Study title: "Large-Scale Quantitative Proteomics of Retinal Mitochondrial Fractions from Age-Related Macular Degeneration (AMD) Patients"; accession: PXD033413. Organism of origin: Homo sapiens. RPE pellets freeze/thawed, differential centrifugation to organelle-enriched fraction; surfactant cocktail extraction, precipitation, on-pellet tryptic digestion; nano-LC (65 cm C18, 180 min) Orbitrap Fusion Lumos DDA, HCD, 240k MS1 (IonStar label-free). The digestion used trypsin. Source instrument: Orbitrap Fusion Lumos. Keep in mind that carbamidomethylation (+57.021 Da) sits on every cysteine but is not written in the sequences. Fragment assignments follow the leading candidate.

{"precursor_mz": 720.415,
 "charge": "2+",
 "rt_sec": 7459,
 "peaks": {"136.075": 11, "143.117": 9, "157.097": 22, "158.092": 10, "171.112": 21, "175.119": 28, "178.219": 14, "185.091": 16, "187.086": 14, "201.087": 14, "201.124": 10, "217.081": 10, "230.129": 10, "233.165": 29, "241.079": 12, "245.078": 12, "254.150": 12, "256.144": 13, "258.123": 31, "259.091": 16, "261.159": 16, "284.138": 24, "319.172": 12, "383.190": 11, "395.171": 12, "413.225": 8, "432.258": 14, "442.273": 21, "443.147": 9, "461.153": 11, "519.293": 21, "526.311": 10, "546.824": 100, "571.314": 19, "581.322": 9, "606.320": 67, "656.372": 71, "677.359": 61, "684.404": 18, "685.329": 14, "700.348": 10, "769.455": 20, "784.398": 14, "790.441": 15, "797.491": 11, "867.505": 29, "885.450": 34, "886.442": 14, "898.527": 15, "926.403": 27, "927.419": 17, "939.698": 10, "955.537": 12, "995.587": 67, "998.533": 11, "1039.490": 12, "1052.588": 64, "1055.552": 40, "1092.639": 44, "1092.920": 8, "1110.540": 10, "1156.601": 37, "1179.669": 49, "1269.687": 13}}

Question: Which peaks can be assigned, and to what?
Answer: 175.119 y1 +R | 442.273 y4 +GPL | 571.314 y5 +E | 684.404 y6 +L | 797.491 y7 +L | 898.527 y8 +T | 995.587 y9 +P | 1092.639 y10 +P | 546.824 y10^2 | 1179.669 y11 +S | 261.159 b2 +FL | 158.092 y1-NH3 | 233.165 a2 | 383.190 internal SPPT

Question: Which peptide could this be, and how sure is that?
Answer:
#1 FLSPPTLLEGPLR | very high

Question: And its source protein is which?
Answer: Melanoma inhibitory activity protein 2 (MIA2, Q96PC5), residues 1142 to 1154.

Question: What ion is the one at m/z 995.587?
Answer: m/z 995.587 is labelled y9, which refers to the last 9 residues (PTLLEGPLR), charge 1+.